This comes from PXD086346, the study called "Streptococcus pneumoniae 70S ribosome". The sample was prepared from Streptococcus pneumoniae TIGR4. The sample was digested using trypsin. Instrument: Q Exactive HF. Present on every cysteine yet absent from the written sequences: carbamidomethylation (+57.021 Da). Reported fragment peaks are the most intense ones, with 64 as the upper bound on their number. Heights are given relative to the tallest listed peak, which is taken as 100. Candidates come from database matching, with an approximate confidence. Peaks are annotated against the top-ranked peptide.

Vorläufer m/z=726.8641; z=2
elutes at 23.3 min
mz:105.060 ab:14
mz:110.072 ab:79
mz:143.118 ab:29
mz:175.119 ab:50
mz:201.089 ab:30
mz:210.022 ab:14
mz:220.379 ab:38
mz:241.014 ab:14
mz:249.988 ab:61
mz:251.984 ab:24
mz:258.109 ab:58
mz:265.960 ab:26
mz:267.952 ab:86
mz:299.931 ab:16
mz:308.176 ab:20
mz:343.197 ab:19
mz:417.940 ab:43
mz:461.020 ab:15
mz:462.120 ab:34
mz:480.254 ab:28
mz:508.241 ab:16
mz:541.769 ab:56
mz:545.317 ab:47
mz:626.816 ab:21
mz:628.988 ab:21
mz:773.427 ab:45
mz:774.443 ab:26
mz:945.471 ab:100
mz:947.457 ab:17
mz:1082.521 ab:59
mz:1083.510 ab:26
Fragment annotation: 945.47: y8; 110.07: Imm-H; 1082.52: y9; 258.11: b3; 541.77: y9(2+); 175.12: y1; 545.32: y4; 773.43: y6; 201.09: b2; 626.82: y11(2+)
Interpretation: AEGIHGDLDQNKR [firm, 99%]
Mods: none; Error: +1.3 ppm; Share of listed intensity explained: 48%; Backbone bonds with an ion: 7 of 12; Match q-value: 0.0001; Protein match: DEAD-box ATP-dependent RNA helicase CshA (cshA, P0A4D7); Position in protein: 266-278; Taxon: Streptococcus pneumoniae